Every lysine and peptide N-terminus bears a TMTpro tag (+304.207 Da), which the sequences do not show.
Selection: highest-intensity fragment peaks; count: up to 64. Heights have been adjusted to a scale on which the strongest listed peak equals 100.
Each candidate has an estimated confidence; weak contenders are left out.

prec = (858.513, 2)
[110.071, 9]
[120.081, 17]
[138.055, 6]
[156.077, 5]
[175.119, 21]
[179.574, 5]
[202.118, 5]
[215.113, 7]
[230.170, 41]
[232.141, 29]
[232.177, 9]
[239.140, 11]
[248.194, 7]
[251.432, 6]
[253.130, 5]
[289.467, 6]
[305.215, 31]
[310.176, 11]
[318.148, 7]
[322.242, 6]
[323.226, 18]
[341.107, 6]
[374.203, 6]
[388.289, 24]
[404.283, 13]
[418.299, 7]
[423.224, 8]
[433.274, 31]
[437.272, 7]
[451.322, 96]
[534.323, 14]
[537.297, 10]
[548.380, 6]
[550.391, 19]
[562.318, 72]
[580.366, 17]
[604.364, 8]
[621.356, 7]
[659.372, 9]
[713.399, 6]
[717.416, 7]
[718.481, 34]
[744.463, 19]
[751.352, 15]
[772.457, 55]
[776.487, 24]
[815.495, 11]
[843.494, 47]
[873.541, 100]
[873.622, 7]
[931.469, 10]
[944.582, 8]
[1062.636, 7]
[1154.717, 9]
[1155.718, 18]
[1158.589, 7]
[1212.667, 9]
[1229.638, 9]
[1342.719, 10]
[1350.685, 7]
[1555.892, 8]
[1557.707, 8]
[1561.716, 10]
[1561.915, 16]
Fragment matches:
m/z 451.322: y1
m/z 580.366: y2
m/z 776.487: y4
m/z 873.541: y5
m/z 437.272: y5^2+
m/z 944.582: y6
m/z 1154.717: y8
m/z 433.274: b1
m/z 562.318: b2
m/z 659.372: b3
m/z 772.457: b4
m/z 843.494: b5
m/z 534.323: a2
m/z 744.463: a4
m/z 815.495: a5
m/z 423.224: int(PPVE)
m/z 305.215: cleaved tag
Likeliest peptide: QEPLAPPVEK
Assignment confidence: very strong, 99%
Alternatives: none close
Modified residues: only the fixed ones; Chemical formula: C66[13C]14H132N14[15N]4O22; Calculated monoisotopic mass: 1715.0115 Da; Matched intensity: 52%; Backbone bonds with an ion: 8 of 9; Protein's organism: Mus musculus; Observed mass: 1715.011 Da

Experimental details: This sample is of Mus musculus origin. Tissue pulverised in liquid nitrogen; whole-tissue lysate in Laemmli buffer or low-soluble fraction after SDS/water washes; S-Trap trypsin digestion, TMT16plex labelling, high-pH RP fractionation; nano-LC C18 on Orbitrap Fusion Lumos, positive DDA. Recorded for this sample: strain: C57BL/6J; genotype: wild type; mixed in run: ages 6, 15, 24 and 30 months. The peptides come from proteins digested with trypsin. Instrument | Orbitrap Fusion Lumos.